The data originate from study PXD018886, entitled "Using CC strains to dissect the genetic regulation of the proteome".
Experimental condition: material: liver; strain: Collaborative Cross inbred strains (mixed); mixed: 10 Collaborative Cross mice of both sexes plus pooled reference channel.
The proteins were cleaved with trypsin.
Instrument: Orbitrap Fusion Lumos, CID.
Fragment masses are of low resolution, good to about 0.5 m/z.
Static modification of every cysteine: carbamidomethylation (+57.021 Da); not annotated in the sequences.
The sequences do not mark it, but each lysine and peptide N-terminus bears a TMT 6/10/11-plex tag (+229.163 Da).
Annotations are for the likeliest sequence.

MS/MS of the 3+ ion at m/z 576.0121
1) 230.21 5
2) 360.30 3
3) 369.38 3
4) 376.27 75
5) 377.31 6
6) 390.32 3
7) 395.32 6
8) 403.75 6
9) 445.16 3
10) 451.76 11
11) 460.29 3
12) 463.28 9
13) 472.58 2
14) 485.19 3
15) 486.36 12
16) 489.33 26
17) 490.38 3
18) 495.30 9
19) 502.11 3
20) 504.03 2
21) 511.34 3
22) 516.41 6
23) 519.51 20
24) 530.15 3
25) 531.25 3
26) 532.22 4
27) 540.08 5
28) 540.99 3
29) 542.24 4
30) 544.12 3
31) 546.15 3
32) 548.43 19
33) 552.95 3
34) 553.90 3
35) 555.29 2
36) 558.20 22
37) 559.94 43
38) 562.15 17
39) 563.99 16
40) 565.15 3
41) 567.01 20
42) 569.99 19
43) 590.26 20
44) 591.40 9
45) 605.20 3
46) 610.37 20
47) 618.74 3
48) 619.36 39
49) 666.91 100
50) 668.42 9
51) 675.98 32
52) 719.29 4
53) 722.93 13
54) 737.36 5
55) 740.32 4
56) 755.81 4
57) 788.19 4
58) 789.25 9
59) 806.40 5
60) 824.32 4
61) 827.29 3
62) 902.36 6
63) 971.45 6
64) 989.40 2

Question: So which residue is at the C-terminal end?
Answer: K = lysine.

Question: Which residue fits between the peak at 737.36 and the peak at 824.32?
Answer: Spacing 86.96 -> serine (S), residue mass 87.03.

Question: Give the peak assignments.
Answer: 376.27 -> y1; 377.31 -> y1 13C; 451.76 -> b6 2+; 486.36 -> b7-H2O 2+; 489.33 -> y2; 490.38 -> y2 13C; 495.30 -> b7 2+; 559.94 -> b8-H2O 2+; 569.99 -> precursor-H2O 3+; 590.26 -> y3 or y8 2+; 610.37 -> b9-H2O 2+; 619.36 -> b9 2+; 666.91 -> b10-H2O 2+; 737.36 -> y4; 789.25 -> b5; 824.32 -> y5; 902.36 -> b6; 989.40 -> b7

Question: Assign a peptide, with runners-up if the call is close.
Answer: M(ox)GIEILSFTIK (prob. 0.99)

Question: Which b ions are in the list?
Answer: b5, b6, b7 and b9.